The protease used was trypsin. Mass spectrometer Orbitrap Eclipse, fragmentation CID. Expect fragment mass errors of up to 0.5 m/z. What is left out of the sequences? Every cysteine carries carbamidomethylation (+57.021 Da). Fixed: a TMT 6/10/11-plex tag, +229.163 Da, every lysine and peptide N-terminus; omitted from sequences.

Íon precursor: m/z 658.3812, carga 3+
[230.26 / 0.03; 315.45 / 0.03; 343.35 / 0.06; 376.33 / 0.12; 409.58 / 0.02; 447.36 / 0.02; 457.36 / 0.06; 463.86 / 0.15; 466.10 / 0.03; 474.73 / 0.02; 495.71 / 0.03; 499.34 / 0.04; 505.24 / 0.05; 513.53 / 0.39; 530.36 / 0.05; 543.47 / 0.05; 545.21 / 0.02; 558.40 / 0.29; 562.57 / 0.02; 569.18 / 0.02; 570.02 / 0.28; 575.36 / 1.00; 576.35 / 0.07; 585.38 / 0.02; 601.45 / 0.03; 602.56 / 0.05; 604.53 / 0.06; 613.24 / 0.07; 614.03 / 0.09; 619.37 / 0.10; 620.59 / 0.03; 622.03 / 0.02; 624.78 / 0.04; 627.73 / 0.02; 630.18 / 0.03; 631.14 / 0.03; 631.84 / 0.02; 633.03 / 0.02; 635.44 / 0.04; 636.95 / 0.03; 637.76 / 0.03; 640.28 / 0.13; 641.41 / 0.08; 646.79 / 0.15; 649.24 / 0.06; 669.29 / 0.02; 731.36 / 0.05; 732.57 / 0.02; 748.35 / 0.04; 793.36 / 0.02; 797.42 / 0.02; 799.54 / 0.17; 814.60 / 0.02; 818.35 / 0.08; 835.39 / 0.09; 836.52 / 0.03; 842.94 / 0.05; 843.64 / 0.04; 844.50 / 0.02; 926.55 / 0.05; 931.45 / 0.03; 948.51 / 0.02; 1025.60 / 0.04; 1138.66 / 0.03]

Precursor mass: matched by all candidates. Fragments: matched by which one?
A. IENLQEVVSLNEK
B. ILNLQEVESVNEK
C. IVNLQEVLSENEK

C, that is, IVNLQEVLSENEK. b and y ions that find a matching peak: 6 for A, 5 for B and 13 for C.

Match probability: 99%
Matched peaks:
376.33 y1
505.24 y2
619.37 y3
748.35 y4
835.39 y5
948.51 y6
474.73 y6++
343.35 b1
926.55 b6
463.86 b6++
1025.60 b7
513.53 b7++
1138.66 b8
570.02 b8++
799.54 b12++
601.45 y3-H2O
731.36 y4-NH3
836.52 y5 isotope